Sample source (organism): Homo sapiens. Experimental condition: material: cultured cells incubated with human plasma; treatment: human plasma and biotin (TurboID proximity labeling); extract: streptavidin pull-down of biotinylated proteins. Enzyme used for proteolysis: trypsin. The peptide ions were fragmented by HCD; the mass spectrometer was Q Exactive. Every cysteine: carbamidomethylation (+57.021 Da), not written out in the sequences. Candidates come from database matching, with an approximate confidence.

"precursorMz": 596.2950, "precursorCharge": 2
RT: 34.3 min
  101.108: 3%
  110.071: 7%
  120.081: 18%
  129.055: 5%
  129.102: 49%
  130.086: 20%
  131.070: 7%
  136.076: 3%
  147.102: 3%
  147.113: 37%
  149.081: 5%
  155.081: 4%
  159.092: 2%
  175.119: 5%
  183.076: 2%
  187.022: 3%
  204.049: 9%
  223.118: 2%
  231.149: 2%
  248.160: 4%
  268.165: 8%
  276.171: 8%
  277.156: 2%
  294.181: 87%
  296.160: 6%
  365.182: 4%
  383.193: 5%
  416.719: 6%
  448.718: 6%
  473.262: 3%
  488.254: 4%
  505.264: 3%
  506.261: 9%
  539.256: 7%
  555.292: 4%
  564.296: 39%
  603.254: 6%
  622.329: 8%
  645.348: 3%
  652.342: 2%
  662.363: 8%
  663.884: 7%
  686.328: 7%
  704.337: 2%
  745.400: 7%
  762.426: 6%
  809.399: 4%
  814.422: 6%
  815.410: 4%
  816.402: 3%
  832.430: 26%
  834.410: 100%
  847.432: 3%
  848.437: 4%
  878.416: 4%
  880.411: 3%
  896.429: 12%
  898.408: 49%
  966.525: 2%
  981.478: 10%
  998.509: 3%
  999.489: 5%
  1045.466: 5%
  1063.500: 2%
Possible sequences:
1) [Gln->pyro-Glu]-QAISM[Oxidation]RPDFK	99%
Modified residues: cyclisation to pyroglutamate on the N-terminus and oxidation on M5
Molecular formula: C52H82N14O16S
Monoisotopic mass: 1190.5754 Da
Mass error: +0.0 ppm
Intensity explained: 81%
Protein's organism: Homo sapiens
Precursor neutral mass: 1190.575 Da
Fragment ions:
101.108 → immonium K
120.081 → immonium F
129.102 → y_1-H2O
130.086 → y_1-NH3
147.113 → y_1
155.081 → a_2
183.076 → b_2
268.165 → a_3
276.171 → y_2-H2O
277.156 → y_2-NH3
294.181 → y_2
296.160 → b_3
365.182 → b_4-H2O
383.193 → b_4
416.719 → y_7-CH4SO(2+)
448.718 → y_7(2+)
473.262 → y_8-CH4SO(2+)
488.254 → y_4-H2O
505.264 → y_8(2+)
506.261 → y_4
564.296 → prec-CH4SO(2+)
622.329 → b_6-CH4SO
662.363 → y_5
686.328 → b_6
745.400 → y_6-CH4SO
809.399 → y_6
832.430 → y_7-CH4SO
834.410 → b_8-CH4SO
878.416 → y_7-H2O
896.429 → y_7
898.408 → b_8
981.478 → b_9-CH4SO